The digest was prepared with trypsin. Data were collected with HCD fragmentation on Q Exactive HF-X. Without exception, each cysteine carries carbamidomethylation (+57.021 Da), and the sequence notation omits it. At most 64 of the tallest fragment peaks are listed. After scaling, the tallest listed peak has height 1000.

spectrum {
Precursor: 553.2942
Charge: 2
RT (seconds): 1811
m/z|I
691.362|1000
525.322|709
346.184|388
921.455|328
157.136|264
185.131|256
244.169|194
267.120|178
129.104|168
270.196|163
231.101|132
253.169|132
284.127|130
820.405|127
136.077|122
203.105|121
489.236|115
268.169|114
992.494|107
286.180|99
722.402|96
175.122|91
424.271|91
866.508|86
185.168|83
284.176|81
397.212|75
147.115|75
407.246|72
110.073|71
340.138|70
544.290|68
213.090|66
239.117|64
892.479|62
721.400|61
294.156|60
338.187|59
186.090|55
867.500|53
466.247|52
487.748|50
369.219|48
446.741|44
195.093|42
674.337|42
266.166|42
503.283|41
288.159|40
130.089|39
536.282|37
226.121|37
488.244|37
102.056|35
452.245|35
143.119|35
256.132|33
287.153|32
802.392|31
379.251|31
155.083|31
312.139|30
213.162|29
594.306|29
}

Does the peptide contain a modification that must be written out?
No modifications to list.

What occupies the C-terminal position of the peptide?
R, arginine.

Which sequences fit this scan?
LATEPQQYR (confidence 0.99)

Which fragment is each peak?
- 175.122: y(1)
- 338.187: y(2)
- 466.247: y(3)
- 594.306: y(4)
- 691.362: y(5)
- 346.184: y(5)^2
- 820.405: y(6)
- 921.455: y(7)
- 992.494: y(8)
- 185.131: b(2)
- 286.180: b(3)
- 674.337: y(5)-NH3
- 802.392: y(6)-H2O
- 487.748: y(8)-H2O^2
- 268.169: b(3)-H2O
- 397.212: b(4)-H2O
- 157.136: a(2)
- 544.290: precursor-H2O^2
- 203.105: int TE-CO
- 213.090: int TE-H2O
- 226.121: int PQ
- 231.101: int TE
- 102.056: Imm-E
- 136.077: Imm-Y